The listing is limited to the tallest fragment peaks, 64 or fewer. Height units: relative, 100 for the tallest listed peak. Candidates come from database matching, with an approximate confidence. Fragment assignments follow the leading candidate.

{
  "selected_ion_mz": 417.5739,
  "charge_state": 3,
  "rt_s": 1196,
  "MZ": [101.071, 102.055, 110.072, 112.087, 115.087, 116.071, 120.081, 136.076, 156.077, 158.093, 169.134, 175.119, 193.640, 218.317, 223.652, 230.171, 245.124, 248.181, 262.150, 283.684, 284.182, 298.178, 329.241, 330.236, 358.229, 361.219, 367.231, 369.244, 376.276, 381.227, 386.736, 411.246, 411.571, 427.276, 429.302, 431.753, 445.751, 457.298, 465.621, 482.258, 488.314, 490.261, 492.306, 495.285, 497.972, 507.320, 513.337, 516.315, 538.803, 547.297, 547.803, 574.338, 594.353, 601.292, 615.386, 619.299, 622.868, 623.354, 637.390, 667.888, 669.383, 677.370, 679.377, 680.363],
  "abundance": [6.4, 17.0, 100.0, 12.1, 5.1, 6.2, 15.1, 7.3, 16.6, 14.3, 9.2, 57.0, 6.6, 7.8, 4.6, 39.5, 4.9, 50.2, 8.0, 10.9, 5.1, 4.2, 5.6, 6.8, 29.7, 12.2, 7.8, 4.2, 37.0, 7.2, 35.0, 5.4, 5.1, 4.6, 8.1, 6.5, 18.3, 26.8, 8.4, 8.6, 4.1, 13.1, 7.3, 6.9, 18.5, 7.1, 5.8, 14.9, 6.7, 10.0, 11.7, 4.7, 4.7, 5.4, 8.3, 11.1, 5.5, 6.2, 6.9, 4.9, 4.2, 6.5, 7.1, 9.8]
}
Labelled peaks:
- imm E, 102.055
- imm R-NH3, 112.087
- imm F, 120.081
- y1-NH3, 158.093
- y1, 175.119
- b1++, 193.640
- tag ion, 230.171
- y2-NH3, 245.124
- y2, 262.150
- y3, 361.219
- b4++, 381.227
- precursor-H2O+++, 411.571
- b5++, 445.751
- y4, 490.261
- b6++, 495.285
- b2-NH3, 516.315
- b7++, 538.803
- y5-H2O, 601.292
- b3-NH3, 615.386
- y5, 619.299
Candidate: (tmt)-RFVEEVSR - 99%
PTMs: a TMT 6/10/11-plex tag on the N-terminus
Chemical formula: C52[13C]4H92N15[15N]O16
Calculated monoisotopic mass: 1249.6982 Da
Error: +1.4 ppm
Intensity explained: 34%
Cleavages seen: 6 of 7
From protein: Collagen alpha-2(VI) chain (Col6a2, A6JKC0)
Residues: 862-869
Organism: Rattus norvegicus

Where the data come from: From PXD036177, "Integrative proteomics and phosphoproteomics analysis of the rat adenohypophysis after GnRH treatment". Origin (species): Rattus norvegicus. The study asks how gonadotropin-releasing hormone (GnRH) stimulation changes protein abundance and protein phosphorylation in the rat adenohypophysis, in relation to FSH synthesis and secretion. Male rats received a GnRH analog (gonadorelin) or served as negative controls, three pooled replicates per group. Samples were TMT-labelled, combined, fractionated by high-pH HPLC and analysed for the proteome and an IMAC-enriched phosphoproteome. Experimental condition: material: adenohypophysis; multiplexed conditions: negative control and GnRH (gonadorelin) treated. Proteins were digested with trypsin. Measured on Q Exactive HF (HCD).